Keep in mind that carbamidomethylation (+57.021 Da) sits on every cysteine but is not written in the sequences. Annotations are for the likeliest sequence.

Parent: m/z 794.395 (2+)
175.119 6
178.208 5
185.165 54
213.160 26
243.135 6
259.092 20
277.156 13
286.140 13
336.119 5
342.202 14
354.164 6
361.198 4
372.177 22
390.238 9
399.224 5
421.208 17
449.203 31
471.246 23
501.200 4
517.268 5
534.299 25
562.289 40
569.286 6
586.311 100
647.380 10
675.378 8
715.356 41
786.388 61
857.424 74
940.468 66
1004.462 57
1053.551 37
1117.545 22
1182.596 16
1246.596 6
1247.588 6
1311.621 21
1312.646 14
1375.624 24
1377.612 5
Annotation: 175.119 -> y1 +R | 361.198 -> y2 +W | 586.311 -> y4 +PQ | 715.356 -> y5 +E | 786.388 -> y6 +A | 857.424 -> y7 +A | 1004.462 -> y8 +M(+15.99) | 1117.545 -> y9 +L | 1246.596 -> y10 +E | 1375.624 -> y11 +E | 213.160 -> b2 +VI | 342.202 -> b3 +E | 471.246 -> b4 +E | 569.286 -> y4-NH3 | 940.468 -> y8-CH4SO | 1053.551 -> y9-CH4SO | 1182.596 -> y10-CH4SO | 185.165 -> a2 | 243.135 -> int IE | 259.092 -> int EE | 354.164 -> int IEE-H2O | 372.177 -> int IEE
Leading candidate: VIEELM(+15.99)AAEPQWR
Posterior probability: 0.99
Runners-up: none
Modifications: oxidation on M6
Bond coverage: 10 of 12
Observed mass: 1586.775 Da
Residues whose order the peaks leave open: V1-I2, P10-Q11

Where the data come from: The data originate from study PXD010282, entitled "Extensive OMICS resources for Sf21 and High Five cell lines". Species in the dataset: Spodoptera frugiperda and Trichoplusia ni. The protein sample was treated with trypsin for digestion. Fragment m/z values are singly charged equivalents where a charge could be assigned, and as recorded otherwise.